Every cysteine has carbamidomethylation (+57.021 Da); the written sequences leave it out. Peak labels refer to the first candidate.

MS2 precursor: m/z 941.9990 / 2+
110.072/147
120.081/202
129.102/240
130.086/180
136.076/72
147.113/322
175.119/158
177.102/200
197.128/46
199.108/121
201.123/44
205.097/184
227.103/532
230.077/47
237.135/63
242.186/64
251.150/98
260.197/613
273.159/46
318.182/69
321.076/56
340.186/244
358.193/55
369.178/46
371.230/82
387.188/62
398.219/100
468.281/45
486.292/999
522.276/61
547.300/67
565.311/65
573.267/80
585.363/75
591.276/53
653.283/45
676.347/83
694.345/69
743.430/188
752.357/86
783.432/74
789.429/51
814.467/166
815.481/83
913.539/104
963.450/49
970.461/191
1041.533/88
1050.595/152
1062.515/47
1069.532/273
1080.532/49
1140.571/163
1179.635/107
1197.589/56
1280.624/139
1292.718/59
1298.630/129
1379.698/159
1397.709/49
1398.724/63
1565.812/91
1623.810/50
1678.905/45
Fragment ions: 110.072 (imm. H); 120.081 (imm. F); 129.102 (y1-H2O+); 130.086 (y1-NH3+); 147.113 (y1+); 177.102 (a2+); 197.128 (internal VP); 199.108 (internal PE-CO); 201.123 (internal TV); 205.097 (b2+); 227.103 (internal PE); 237.135 (internal HV); 242.186 (y2-H2O+); 260.197 (y2+); 318.182 (b3+); 340.186 (internal PEI); 371.230 (y3-H2O+); 387.188 (internal IGSE); 468.281 (y4-H2O+); 486.292 (y4+); 573.267 (b6-H2O+); 585.363 (y5+); 591.276 (b6+); 743.430 (y7+); 814.467 (y8+); 913.539 (y9+); 970.461 (b9+); 1041.533 (a10+); 1050.595 (y10+); 1069.532 (b10+); 1140.571 (b11+); 1179.635 (y11+); 1197.589 (b12+); 1280.624 (b13-H2O+); 1292.718 (y12+); 1298.630 (b13+); 1379.698 (b14-H2O+); 1397.709 (b14+); 1398.724 (b14+ isotope); 1565.812 (y15+); 1623.810 (b16+); 1678.905 (y16+)
First choice: GFIGSEIEHVAGTVPEIK - near certain
PTMs: none | Precursor error: -0.1 ppm | Explained intensity: 82% | Backbone bonds with an ion: 13 of 17 | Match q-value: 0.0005 | Measured neutral mass: 1881.983 Da | Order taken from the database: G1-F2, G4-E6, P15-E16

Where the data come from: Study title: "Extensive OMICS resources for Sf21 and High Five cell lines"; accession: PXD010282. The study covers Spodoptera frugiperda and Trichoplusia ni. Experimental condition: strain: Sf21; material: cells; extract: tryptic peptides, high pH reversed-phase prefractionated; method: MaxQuant Andromeda peak list, HCD FTMS. The protease here was trypsin. Fragment peaks have been charge-reduced to 1+ wherever their charge could be determined.